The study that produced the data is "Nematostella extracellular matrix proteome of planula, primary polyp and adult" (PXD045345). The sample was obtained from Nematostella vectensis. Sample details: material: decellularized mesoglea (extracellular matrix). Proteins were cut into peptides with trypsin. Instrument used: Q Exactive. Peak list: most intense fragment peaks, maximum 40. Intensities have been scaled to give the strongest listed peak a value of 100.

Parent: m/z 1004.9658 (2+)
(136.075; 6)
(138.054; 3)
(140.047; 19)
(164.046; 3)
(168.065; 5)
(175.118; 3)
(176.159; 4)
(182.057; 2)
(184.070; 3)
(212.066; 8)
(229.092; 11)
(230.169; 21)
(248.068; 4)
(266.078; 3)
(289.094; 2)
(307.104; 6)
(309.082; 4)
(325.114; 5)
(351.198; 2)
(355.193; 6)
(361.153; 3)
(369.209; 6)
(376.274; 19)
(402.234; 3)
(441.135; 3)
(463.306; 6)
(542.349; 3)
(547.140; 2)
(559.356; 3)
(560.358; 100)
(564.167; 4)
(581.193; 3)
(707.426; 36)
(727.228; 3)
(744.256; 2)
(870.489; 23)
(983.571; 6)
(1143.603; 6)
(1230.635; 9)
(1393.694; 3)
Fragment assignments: {"560.36": "y3", "707.43": "y4", "870.49": "y5", "230.17": "tag ion", "376.27": "y1", "229.09": "b2", "1230.64": "y8", "212.07": "b2-NH3", "463.31": "y2", "1143.60": "y7", "136.08": "Y immonium", "983.57": "y6", "248.07": "internal SC[Carbamidomethyl]", "361.15": "internal SC[Carbamidomethyl]I", "1393.69": "y9", "441.14": "b4-NH3", "542.35": "y3-H2O"}
Peptide matches:
- NNNDGTYSC[Carbamidomethyl]IYFPSK[TMT6plex]	confident
PTMs: carbamidomethylation on C9 and a TMT 6/10/11-plex tag on K15
Calculated monoisotopic mass: 2007.9199 Da
Mass error: -1.4 ppm
Matched intensity: 74%
Bonds covered: 10 of 14
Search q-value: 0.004
Protein match: Calponin-homology (CH) domain-containing protein (NEMVEDRAFT_v1g239614, A7RNL3)
Position in protein: 961-975
Protein's organism: Nematostella vectensis
Observed mass: 2007.917 Da